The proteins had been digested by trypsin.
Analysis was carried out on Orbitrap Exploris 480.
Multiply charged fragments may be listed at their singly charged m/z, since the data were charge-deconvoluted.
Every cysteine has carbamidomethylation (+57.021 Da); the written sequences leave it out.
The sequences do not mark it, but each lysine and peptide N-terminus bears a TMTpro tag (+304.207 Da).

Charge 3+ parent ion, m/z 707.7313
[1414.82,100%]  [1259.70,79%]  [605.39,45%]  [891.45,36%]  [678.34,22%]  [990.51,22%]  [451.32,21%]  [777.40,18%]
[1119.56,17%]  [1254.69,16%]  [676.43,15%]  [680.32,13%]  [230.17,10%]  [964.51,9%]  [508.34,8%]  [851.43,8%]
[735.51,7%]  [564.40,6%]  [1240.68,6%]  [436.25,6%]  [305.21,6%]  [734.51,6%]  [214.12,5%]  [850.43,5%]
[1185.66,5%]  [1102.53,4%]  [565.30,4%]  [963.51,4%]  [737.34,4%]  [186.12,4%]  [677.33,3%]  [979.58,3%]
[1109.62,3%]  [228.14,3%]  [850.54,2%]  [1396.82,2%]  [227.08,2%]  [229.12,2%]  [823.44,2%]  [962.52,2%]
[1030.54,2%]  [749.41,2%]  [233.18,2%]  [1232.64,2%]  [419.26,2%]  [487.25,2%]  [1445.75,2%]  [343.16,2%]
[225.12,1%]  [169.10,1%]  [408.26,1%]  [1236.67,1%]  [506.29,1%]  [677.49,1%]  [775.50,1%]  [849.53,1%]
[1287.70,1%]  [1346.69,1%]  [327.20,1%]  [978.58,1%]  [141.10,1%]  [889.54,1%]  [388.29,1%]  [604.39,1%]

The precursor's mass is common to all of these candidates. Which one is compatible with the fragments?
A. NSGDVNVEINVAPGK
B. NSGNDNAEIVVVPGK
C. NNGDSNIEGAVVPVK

A, NSGDVNVEINVAPGK. Looking at matched b and y ions, we get 16 for A, 5 for B and 2 for C.

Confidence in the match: 0.99
Fragment assignments: 305.21 intact tag; 327.20 internal INV; 343.16 internal NVE; 419.26 b1; 451.32 y1; 506.29 b2; 508.34 y2; 605.39 y3; 676.43 y4; 678.34 b4; 749.41 a5; 775.50 y5; 777.40 b5; 889.54 y6; 891.45 b6; 962.52 a7; 990.51 b7; 1102.53 b8-17; 1119.56 b8; 1232.64 b9; 1346.69 b10; 1445.75 b11